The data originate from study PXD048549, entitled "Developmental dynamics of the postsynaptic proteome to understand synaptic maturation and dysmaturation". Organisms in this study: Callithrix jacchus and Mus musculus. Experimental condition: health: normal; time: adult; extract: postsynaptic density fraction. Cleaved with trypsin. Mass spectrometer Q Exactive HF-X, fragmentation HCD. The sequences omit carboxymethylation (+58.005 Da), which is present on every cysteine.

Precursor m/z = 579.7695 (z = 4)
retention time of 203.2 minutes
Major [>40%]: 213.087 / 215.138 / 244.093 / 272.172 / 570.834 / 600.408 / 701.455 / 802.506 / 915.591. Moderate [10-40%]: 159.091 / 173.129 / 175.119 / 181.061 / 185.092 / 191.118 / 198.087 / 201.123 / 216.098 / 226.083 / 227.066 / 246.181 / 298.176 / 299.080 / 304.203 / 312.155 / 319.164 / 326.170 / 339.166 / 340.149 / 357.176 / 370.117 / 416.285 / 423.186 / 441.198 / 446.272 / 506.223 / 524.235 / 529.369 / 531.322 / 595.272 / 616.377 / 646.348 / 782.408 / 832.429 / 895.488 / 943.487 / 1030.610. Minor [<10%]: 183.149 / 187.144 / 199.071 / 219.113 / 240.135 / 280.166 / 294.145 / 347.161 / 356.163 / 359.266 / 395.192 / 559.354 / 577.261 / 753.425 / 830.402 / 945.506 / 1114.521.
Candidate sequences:
1. CHAFEKEWIECAHGIGTIR: fairly high
Modified residues: only the fixed ones; Elemental formula: C101H150N28O31S2; Theoretical neutral mass: 2315.0463 Da; Intensity explained: 11%; Bond coverage: 7 of 18; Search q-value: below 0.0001; Precursor neutral mass: 2315.049 Da; Residues whose order the peaks leave open: C1-H2, F4-I9, E10-H13, G16-I18
Peaks accounted for:
Imm-W 159.091
y1 175.119
b2 299.080
b3 370.117
y4 446.272
y5 559.354
y6 616.377
y10 1114.521
Probable co-eluting peptide: QDLTTALGLVK, 2+, precursor 579.84. Ions: b2 244.093, y2 246.181, b3 357.176, y3 359.266, y4 416.285, y5 529.369, y6 600.408, y7 701.455, y8 802.506, y9 915.591, y10 1030.610